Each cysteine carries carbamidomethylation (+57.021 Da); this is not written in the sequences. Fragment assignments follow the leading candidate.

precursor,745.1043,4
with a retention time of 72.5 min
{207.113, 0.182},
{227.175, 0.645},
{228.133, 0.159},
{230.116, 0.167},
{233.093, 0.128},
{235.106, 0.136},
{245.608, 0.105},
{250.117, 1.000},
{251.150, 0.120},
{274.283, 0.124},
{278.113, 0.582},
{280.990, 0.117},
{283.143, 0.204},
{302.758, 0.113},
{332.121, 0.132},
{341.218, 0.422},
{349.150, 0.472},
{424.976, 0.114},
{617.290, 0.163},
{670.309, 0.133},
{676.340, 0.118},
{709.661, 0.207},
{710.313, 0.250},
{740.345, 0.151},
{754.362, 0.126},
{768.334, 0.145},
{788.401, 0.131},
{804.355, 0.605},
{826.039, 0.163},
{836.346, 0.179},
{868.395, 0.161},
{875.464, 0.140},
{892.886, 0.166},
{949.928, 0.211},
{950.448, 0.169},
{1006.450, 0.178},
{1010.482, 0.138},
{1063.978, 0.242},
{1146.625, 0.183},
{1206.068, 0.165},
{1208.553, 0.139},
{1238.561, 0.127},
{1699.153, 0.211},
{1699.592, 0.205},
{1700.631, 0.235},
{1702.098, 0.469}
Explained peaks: 740.345 is y6 | 1006.450 is y8 | 710.313 is y11(2+) | 836.346 is y13(2+) | 892.886 is y14(2+) | 1063.978 is y17(2+) | 709.661 is y17(3+) | 227.175 is b2 | 341.218 is b3 | 676.340 is y6-64 | 804.355 is y13-64(2+) | 349.150 is internal NYA
Candidate peptides:
1. LINYAEFTQLLHDFHEEHAM(+15.99)EAFR (0.90)
Calculated mass: 2976.3865 Da; Mass error: +0.5 ppm; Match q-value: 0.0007; Order taken from the database: Y4-F7, T8-L10, H12-D13, F14-E16, E17-H18, A19-R24

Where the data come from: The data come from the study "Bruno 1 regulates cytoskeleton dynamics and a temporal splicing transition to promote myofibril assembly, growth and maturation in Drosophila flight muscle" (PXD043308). The sample was sourced from Drosophila melanogaster. The sample: material: flight muscle. Protease used: trypsin. MS/MS on Q Exactive HF, fragmentation by HCD.